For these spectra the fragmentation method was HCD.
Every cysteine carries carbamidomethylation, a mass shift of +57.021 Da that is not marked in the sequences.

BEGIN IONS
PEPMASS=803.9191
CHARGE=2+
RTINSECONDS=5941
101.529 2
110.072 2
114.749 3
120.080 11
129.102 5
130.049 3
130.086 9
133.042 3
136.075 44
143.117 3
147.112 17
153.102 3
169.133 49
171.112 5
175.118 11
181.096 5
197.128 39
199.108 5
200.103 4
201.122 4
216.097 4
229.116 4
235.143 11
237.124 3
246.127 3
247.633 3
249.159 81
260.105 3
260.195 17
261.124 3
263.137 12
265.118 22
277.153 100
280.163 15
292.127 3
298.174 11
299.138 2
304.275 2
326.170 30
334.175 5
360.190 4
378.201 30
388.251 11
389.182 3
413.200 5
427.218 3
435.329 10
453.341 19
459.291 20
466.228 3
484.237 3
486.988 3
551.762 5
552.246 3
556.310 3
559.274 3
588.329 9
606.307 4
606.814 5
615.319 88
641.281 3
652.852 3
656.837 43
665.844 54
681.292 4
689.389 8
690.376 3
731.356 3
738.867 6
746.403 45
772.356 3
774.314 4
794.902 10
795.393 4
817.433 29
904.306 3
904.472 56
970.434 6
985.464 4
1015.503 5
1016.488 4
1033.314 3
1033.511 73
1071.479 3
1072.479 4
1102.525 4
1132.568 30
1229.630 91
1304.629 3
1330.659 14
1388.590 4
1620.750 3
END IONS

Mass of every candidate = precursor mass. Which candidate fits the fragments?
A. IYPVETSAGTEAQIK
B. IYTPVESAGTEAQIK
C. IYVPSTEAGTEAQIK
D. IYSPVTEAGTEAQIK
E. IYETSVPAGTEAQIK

Result: B, IYTPVESAGTEAQIK.

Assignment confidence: 99%
Explained peaks: y1-H2O = 129.102 | y1-NH3 = 130.086 | imm Y = 136.075 | y1 = 147.112 | internal PV-CO = 169.133 | internal TP-CO = 171.112 | internal TP-H2O = 181.096 | internal PV = 197.128 | internal TP = 199.108 | internal AQ = 200.103 | internal VE-CO = 201.122 | internal SAG = 216.097 | internal VE = 229.116 | internal YT-CO = 237.124 | a2 = 249.159 | y2 = 260.195 | internal YT = 265.118 | b2 = 277.153 | internal TPV-H2O = 280.163 | internal TPV = 298.174 | internal PVE = 326.170 | b3-H2O = 360.190 | b3 = 378.201 | y3 = 388.251 | internal PVES = 413.200 | internal TPVE = 427.218 | y4 = 459.291 | internal PVESA = 484.237 | b5-H2O = 556.310 | y5 = 588.329 | y12-H2O(2+) = 606.307 | y12-NH3(2+) = 606.814 | y12(2+) = 615.319 | y13-H2O(2+) = 656.837 | y13(2+) = 665.844 | y6 = 689.389 | y14-NH3(2+) = 738.867 | y7 = 746.403 | parent-H2O(2+) = 794.902 | parent-NH3(2+) = 795.393 | y8 = 817.433 | y9 = 904.472 | y10-H2O = 1015.503 | y10-NH3 = 1016.488 | y10 = 1033.511 | y11 = 1132.568 | y12 = 1229.630 | y13 = 1330.659